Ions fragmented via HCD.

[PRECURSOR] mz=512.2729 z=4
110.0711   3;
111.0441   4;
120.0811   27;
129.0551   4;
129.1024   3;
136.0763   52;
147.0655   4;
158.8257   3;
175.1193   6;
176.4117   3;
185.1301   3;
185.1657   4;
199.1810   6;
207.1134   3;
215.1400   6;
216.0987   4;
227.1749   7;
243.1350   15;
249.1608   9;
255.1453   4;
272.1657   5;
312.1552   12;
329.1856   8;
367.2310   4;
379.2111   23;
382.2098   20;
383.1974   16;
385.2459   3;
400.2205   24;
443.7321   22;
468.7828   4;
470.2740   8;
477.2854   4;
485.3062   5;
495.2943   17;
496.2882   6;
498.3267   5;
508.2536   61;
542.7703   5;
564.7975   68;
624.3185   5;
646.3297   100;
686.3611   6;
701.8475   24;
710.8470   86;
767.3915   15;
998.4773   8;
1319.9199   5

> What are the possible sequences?
QSLAIIEYLEEMRPTPR
Confidence: 99%

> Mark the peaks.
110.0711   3 ?;
111.0441   4 ?;
120.0811   27 ?;
129.0551   4 ?;
129.1024   3 ?;
136.0763   52 imm(Y);
147.0655   4 ?;
158.8257   3 ?;
175.1193   6 y1;
176.4117   3 ?;
185.1301   3 int LA;
185.1657   4 ?;
199.1810   6 int II-CO;
207.1134   3 ?;
215.1400   6 int IE-CO;
216.0987   4 b2;
227.1749   7 int II;
243.1350   15 int IE;
249.1608   9 ?;
255.1453   4 y2-NH3;
272.1657   5 ?;
312.1552   12 b3-NH3;
329.1856   8 b3;
367.2310   4 ?;
379.2111   23 y6^2;
382.2098   20 b4-H2O;
383.1974   16 b4-NH3;
385.2459   3 int SLAI;
400.2205   24 b4;
443.7321   22 y7^2;
468.7828   4 ?;
470.2740   8 y4;
477.2854   4 ?;
485.3062   5 ?;
495.2943   17 b5-H2O;
496.2882   6 ?;
498.3267   5 ?;
508.2536   61 y8^2;
542.7703   5 ?;
564.7975   68 y9^2;
624.3185   5 ?;
646.3297   100 y10^2;
686.3611   6 ?;
701.8475   24 y11-H2O^2;
710.8470   86 y11^2;
767.3915   15 y12^2;
998.4773   8 y8-NH3;
1319.9199   5 ?

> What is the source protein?
Maleylacetoacetate isomerase (GSTZ1, O43708), residues 71 to 87.